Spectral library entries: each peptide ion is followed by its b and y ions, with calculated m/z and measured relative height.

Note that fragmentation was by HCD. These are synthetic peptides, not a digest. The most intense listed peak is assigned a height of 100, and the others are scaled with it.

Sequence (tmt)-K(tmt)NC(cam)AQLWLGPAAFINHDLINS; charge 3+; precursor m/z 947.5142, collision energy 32
-----
(220.0928; 4.0) y2
(466.7730; 4.0) b4++
(530.8023; 49.5) b5++
(587.3444; 100.0) b6++
(680.3840; 84.9) b7++
(698.3468; 6.1) y6
(736.9260; 54.5) b8++
(765.4368; 48.5) b9++
(812.3897; 6.1) y7
(849.4817; 11.1) b11++
(885.0002; 20.2) b12++
(925.4738; 8.1) y8
(932.5388; 4.0) b4
(958.5345; 15.1) b13++
(1015.0765; 9.1) b14++
(1060.5974; 5.1) b5
(1072.0980; 8.1) b15++
(1173.6814; 6.1) b6
(1368.6907; 9.1) y13
-----

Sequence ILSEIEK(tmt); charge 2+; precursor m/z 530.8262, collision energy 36
-----
(227.1754; 29.0) b2
(314.2074; 6.0) b3
(376.2757; 64.0) y1
(443.2500; 3.0) b4
(505.3183; 95.0) y2
(618.4024; 62.0) y3
(747.4450; 25.0) y4
(834.4770; 100.0) y5
(947.5611; 3.0) y6
-----

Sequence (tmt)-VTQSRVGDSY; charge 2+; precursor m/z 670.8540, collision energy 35
-----
(182.0812; 5.0) y1
(269.1132; 9.0) y2
(329.2386; 18.0) b1
(401.2426; 11.0) b5++
(430.2863; 6.0) b2
(456.2145; 2.0) y8++
(479.2876; 2.0) b7++
(536.8011; 100.0) b8++
(540.2300; 1.0) y5
(558.3448; 12.0) b3
(580.3171; 9.0) b9++
(645.3769; 5.0) b4
(783.3632; 2.0) y7
(911.4218; 2.0) y8
(1012.4694; 13.0) y9
-----

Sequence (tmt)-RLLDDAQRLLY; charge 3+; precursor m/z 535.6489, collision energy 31
-----
(182.0812; 20.0) y1
(193.6393; 5.0) b1++
(250.1813; 2.0) b2++
(295.1652; 7.0) y2
(306.7234; 3.0) b3++
(364.2368; 94.0) b4++
(386.2713; 1.0) b1
(421.7503; 100.0) b5++
(457.2689; 13.0) b6++
(521.2982; 15.0) b7++
(564.3504; 5.0) y4
(599.3487; 5.0) b8++
(655.8907; 3.0) b9++
(692.4090; 10.0) y5
(712.4328; 5.0) b10++
(727.4664; 1.0) b4
(763.4461; 51.0) y6
(842.4933; 2.0) b5
(878.4730; 42.0) y7
(993.5000; 7.0) y8
(1041.5890; 1.0) b7
(1106.5841; 2.0) y9
(1219.6681; 2.0) y10
-----

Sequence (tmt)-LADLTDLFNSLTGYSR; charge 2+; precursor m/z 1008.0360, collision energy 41
-----
(175.1190; 36.0) y1
(262.1510; 5.0) y2
(343.2543; 57.0) b1
(414.2914; 23.0) b2
(425.2143; 4.0) y3
(482.2358; 12.0) y4
(529.3184; 100.0) b3
(583.2834; 13.0) y5
(642.4024; 16.0) b4
(696.3675; 6.0) y6
(743.4501; 11.0) b5
(783.3995; 11.0) y7
(858.4770; 67.0) b6
(897.4424; 7.0) y8
(971.5611; 21.0) b7
(1044.5109; 7.0) y9
(1118.6295; 8.0) b8
(1157.5950; 36.0) y10
(1272.6219; 5.0) y11
(1486.7537; 7.0) y13
-----

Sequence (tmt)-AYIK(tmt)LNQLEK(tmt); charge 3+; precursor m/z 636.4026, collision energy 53
-----
(301.2073; 100.0) b1
(376.2757; 24.0) y1
(464.2707; 63.0) b2
(467.8099; 5.0) b4++
(505.3183; 11.0) y2
(524.3520; 2.0) b5++
(577.3547; 20.0) b3
(581.3734; 3.0) b6++
(618.4024; 5.0) y3
(746.4610; 2.0) y4
(860.5039; 2.0) y5
(934.6126; 1.0) b4
(973.5880; 1.0) y6
-----

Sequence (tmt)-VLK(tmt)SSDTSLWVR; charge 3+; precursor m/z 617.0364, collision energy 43
-----
(175.1190; 100.0) y1
(274.1874; 10.0) y2
(329.2386; 43.0) b1
(400.2939; 12.0) b3++
(442.3227; 17.0) b2
(443.8099; 4.0) b4++
(460.2667; 10.0) y3
(487.3260; 4.0) b5++
(544.8394; 57.0) b6++
(573.3508; 11.0) y4
(595.3633; 27.0) b7++
(638.8793; 65.0) b8++
(660.3828; 7.0) y5
(695.4213; 16.0) b9++
(704.3933; 6.0) y10++
(760.9354; 10.0) y11++
(761.4304; 56.0) y6
(788.4610; 5.0) b10++
(876.4574; 5.0) y7
(963.4894; 5.0) y8
(1050.5215; 13.0) y9
(1276.7513; 2.0) b8
-----

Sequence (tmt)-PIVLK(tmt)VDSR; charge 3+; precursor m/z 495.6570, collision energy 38
-----
(175.1190; 8.0) y1
(262.1510; 100.0) y2
(377.1779; 1.0) y3
(440.3070; 7.0) b2
(473.7978; 1.0) y6++
(476.2463; 1.0) y4
(505.3623; 12.0) b5++
(523.3320; 3.0) y7++
(539.3754; 7.0) b3
(554.8965; 4.0) b6++
(579.8740; 1.0) y8++
(612.4100; 66.0) b7++
(652.4595; 3.0) b4
(655.9260; 4.0) b8++
(946.5883; 1.0) y6
-----

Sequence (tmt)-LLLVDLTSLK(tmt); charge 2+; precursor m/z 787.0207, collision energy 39
-----
(343.2543; 97.0) b1
(376.2757; 60.0) y1
(456.3383; 100.0) b2
(489.3598; 22.0) y2
(569.4224; 76.0) b3
(576.3918; 36.0) y3
(668.4908; 35.0) b4
(677.4395; 33.0) y4
(783.5178; 78.0) b5
(790.5236; 55.0) y5
(896.6018; 20.0) b6
(905.5505; 44.0) y6
(997.6495; 12.0) b7
(1004.6190; 34.0) y7
(1084.6815; 6.0) b8
(1117.7030; 26.0) y8
(1230.7871; 25.0) y9
-----

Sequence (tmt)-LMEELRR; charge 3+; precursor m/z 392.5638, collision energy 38
-----
(166.1137; 2.0) y2++
(175.1190; 75.0) y1
(222.6557; 100.0) y3++
(287.1770; 20.0) y4++
(331.2201; 4.0) y2
(343.2543; 84.0) b1
(351.6983; 3.0) y5++
(417.2185; 22.0) y6++
(444.3041; 6.0) y3
(474.2948; 44.0) b2
(501.2862; 8.0) b6++
(573.3467; 3.0) y4
(603.3373; 37.0) b3
(732.3799; 21.0) b4
(833.4298; 3.0) y6
-----

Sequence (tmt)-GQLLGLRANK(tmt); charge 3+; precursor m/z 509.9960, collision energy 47
-----
(287.1917; 26.0) b1
(359.2321; 3.0) y4++
(376.2757; 30.0) y1
(415.2502; 100.0) b2
(415.7741; 1.0) y5++
(444.2849; 4.0) y6++
(484.3161; 9.0) b7++
(490.3187; 25.0) y2
(500.8269; 3.0) y7++
(519.8347; 1.0) b8++
(528.3343; 63.0) b3
(557.3689; 3.0) y8++
(561.3558; 30.0) y3
(576.8561; 2.0) b9++
(621.3982; 2.0) y9++
(641.4184; 22.0) b4
(698.4398; 33.0) b5
(811.5239; 6.0) b6
(887.5624; 2.0) y6
(1000.6465; 1.0) y7
-----